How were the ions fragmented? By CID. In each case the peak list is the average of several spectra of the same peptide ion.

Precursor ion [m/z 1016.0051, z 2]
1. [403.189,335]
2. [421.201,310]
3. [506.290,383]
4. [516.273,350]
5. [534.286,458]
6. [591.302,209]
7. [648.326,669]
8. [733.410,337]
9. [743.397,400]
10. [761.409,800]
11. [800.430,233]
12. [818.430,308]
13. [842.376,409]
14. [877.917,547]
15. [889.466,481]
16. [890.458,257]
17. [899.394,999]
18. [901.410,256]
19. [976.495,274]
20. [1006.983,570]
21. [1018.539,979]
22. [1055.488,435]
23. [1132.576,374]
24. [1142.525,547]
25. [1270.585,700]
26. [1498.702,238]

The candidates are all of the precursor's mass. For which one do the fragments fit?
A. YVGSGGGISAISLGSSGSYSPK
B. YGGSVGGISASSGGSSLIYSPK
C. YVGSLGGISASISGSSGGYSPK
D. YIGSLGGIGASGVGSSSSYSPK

D, that is, YIGSLGGIGASGVGSSSSYSPK.

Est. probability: 99%
Fragment annotation:
y8 842.376
y9 899.394
y11 1055.488
y12 1142.525
y14 1270.585
y20^2 877.917
b4 421.201
b5 534.286
b6 591.302
b7 648.326
b8 761.409
b9 818.430
b10 889.466
b11 976.495
b13 1132.576
b4-H2O 403.189
b5-H2O 516.273
b8-H2O 743.397
b9-H2O 800.430
a5 506.290
a8 733.410
parent-H2O^2 1006.983
b10 13C 890.458